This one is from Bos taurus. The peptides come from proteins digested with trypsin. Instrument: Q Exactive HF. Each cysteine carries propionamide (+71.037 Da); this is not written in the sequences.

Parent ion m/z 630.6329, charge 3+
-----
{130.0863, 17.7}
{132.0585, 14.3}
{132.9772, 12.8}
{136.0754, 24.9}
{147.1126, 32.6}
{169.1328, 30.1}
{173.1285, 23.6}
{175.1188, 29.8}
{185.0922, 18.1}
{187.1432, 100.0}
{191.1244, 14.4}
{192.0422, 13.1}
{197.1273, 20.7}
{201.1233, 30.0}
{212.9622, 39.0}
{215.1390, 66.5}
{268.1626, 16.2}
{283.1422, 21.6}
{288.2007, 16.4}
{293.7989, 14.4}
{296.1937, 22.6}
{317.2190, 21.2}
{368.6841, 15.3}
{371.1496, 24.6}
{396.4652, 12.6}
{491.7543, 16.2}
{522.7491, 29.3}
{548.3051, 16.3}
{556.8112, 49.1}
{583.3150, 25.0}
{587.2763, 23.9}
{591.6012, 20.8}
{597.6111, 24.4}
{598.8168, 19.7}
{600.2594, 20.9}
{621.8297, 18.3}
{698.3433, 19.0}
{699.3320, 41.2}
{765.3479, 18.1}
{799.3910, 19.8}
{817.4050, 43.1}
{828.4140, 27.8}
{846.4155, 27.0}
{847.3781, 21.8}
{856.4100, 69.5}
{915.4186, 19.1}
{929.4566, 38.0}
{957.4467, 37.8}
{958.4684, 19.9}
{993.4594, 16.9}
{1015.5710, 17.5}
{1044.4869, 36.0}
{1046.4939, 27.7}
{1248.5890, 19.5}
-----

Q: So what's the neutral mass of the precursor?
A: The m/z less the proton mass (1.00728), all multiplied by 3, is 1888.877 Da.

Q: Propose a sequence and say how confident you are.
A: VPSDAATGFSTGTDEHGLK
Confidence: high, 99%

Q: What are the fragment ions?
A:
  856.4100 y8
  699.3320 b8
  957.4467 y9
  1044.4869 y10
  147.1126 y1
  169.1328 a2
  522.7491 y10(2+)
  583.3150 y5
  597.6111 y18(3+)
  587.2763 y11-H2O(2+)
  847.3781 y17(2+)
  317.2190 y3
  197.1273 b2
  799.3910 y7
  1248.5890 y12
  915.4186 b10-H2O
  698.3433 y6
  130.0863 y1-NH3